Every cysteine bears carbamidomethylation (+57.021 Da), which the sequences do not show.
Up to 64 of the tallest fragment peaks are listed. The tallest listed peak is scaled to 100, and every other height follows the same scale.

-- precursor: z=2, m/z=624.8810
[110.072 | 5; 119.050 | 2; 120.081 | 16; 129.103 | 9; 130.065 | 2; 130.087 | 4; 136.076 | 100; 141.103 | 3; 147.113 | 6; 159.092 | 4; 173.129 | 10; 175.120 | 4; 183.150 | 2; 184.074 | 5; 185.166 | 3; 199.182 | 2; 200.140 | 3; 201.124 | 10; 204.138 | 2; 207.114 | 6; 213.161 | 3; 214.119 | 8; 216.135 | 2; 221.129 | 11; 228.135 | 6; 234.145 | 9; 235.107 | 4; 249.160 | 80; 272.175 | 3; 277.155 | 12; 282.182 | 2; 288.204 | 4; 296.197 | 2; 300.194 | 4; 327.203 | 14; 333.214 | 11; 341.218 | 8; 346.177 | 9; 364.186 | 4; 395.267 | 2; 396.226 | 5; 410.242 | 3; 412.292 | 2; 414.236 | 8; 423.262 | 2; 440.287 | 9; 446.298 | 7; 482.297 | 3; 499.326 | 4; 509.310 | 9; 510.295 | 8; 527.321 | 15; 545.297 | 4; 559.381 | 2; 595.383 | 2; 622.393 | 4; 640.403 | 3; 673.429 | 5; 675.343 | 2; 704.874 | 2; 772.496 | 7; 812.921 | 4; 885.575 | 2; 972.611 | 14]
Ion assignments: 129.10 y1-H2O, 130.09 y1-NH3, 136.08 immonium Y, 147.11 y1, 173.13 internal IS-CO, 185.17 internal IV-CO, 200.14 internal NL-CO, 201.12 internal IS, 213.16 internal IV, 214.12 internal VN, 216.14 y2-H2O, 228.14 internal NL, 234.15 y2, 249.16 a2, 277.16 b2, 282.18 internal SIV-H2O, 300.19 internal SIV, 327.20 internal IVN, 333.21 y3, 341.22 internal NLI, 346.18 b3-H2O, 364.19 b3, 414.24 internal SIVN, 440.29 internal IVNL, 446.30 y4, 559.38 y5, 673.43 y6, 772.50 y7, 885.58 y8, 972.61 y9
Rank 1: YISIVNLIVSK
Estimated probability: 0.99
Formula: C59H101N13O16; Bonds covered: 9 of 10; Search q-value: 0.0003; Taxon: Neurospora crassa

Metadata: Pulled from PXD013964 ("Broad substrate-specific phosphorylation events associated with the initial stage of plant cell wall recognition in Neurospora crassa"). The sample comes from Neurospora crassa. Conditions of this sample: strain: FGSC 2489; genotype: wild type; medium: Vogel's salts, pre-grown on 2% sucrose; treatment: cellobiose; dose: 0.5%; time: 2 minute. Proteins were subjected to digestion with trypsin. Measurements were performed with Q Exactive as the instrument.